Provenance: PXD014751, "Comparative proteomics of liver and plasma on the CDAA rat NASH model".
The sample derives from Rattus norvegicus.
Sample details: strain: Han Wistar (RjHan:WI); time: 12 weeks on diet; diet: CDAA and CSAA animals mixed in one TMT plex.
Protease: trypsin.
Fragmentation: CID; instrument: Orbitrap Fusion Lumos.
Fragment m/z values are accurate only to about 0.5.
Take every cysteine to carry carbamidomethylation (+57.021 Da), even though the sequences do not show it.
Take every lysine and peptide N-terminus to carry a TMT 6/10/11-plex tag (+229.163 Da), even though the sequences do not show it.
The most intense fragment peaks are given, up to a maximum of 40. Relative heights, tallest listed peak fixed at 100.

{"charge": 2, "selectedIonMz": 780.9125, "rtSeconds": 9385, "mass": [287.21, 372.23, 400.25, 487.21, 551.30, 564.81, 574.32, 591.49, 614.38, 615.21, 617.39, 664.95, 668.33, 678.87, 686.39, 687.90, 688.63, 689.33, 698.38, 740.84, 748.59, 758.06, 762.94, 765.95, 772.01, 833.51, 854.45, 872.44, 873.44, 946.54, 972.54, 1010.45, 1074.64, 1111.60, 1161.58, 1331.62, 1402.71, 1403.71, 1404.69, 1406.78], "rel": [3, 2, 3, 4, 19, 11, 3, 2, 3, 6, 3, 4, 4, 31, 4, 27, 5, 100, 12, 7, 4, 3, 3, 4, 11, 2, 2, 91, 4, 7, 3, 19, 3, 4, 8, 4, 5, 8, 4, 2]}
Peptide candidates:
  GLSSDSPVRVEW - very high, 99%
Modifications: only the fixed ones
Chemical formula: C66[13C]4H110N17[15N]O22
Calculated monoisotopic mass: 1559.8147 Da
Cleavages seen: 10 of 11
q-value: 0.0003
Protein: CDGSH iron-sulfur domain-containing protein 1 (Cisd1, B0K020)
Species: Rattus norvegicus
Precursor neutral mass: 1559.810 Da
Cleavage: one end was not made by the enzyme
Order not fixed by the main ion series: S6-P7
Matched peaks:
872.44: y7
1074.64: y9
1161.58: y10
287.21: b1
400.25: b2
487.21: b3
574.32: b4
689.33: b5
873.44: b7
972.54: b8
564.81: b9++
614.38: b10++
678.87: b11++
854.45: y7-H2O
1111.60: b9-NH3
372.23: a2
772.01: precursor-H2O++